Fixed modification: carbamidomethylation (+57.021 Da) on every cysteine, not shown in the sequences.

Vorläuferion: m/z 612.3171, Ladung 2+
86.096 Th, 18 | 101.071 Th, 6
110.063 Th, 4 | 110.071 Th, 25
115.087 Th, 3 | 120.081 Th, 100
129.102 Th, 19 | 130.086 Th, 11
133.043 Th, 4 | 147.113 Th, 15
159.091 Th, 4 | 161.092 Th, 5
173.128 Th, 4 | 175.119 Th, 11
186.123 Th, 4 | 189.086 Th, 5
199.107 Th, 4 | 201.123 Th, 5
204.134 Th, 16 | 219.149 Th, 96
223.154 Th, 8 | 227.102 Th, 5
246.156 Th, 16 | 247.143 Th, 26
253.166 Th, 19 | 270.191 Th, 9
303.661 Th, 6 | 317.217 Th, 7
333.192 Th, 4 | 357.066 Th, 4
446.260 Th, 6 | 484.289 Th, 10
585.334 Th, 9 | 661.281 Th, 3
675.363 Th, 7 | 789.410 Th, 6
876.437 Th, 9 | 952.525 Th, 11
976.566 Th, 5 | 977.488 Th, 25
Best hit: FVTSNTQELGK - secure, 99%
Formula: C53H86N14O19 | Theoretical neutral mass: 1222.6194 Da | Measured neutral mass: 1222.620 Da | Residues whose order the peaks leave open: F1-V2, T6-Q7
Fragment ions: y1 147.113, y2 204.134, y3 317.217, y4 446.260, y6 675.363, y7 789.410, y8 876.437, y9 977.488, b2 247.143, y1-H2O 129.102, y1-NH3 130.086, y2-H2O 186.123, a2 219.149, int(TS-CO) 161.092, int(VT-CO) 173.128, int(TS) 189.086, int(VT) 201.123, L/I immonium 86.096, Q immonium 101.071, F immonium 120.081

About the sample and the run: Species in the dataset: Caenorhabditis elegans and Homo sapiens. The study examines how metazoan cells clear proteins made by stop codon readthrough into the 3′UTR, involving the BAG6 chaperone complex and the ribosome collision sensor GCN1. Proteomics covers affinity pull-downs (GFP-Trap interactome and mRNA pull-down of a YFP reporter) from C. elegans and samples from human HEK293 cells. The peptides result from digestion with trypsin. Instrument: Q Exactive HF, HCD.